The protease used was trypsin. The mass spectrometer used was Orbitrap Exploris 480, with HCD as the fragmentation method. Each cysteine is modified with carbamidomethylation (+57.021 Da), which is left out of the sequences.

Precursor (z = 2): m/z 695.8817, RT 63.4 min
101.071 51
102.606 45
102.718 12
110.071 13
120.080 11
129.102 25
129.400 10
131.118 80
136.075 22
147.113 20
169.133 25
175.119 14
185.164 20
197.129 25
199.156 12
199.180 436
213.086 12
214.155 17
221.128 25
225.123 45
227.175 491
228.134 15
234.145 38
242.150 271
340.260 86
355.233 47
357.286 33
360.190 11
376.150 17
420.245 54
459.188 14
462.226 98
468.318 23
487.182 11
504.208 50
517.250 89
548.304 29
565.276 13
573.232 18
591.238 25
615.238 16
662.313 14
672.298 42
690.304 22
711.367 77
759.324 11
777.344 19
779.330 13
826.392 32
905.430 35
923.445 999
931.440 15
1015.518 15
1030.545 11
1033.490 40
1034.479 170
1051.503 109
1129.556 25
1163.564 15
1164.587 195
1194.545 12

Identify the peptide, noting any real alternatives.
1. LIIQPDYQSVSK (99%)

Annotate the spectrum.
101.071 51 immonium Q
102.606 45 n/a
102.718 12 n/a
110.071 13 n/a
120.080 11 n/a
129.102 25 y1-18
129.400 10 n/a
131.118 80 n/a
136.075 22 immonium Y
147.113 20 y1
169.133 25 n/a
175.119 14 n/a
185.164 20 n/a
197.129 25 n/a
199.156 12 n/a
199.180 436 a2
213.086 12 PD internal
214.155 17 IQ-28 internal
221.128 25 n/a
225.123 45 n/a
227.175 491 b2
228.134 15 n/a
234.145 38 y2
242.150 271 IQ internal
340.260 86 b3
355.233 47 IIQ internal
357.286 33 n/a
360.190 11 n/a
376.150 17 PDY internal
420.245 54 y4
459.188 14 n/a
462.226 98 y8^2
468.318 23 b4
487.182 11 n/a
504.208 50 QPDY internal
517.250 89 y9-18^2
548.304 29 y5
565.276 13 n/a
573.232 18 n/a
591.238 25 PDYQS internal
615.238 16 n/a
662.313 14 n/a
672.298 42 n/a
690.304 22 PDYQSV internal
711.367 77 y6
759.324 11 n/a
777.344 19 n/a
779.330 13 n/a
826.392 32 y7
905.430 35 y8-18
923.445 999 y8
931.440 15 n/a
1015.518 15 n/a
1030.545 11 n/a
1033.490 40 y9-18
1034.479 170 y9-17
1051.503 109 y9
1129.556 25 n/a
1163.564 15 n/a
1164.587 195 y10
1194.545 12 n/a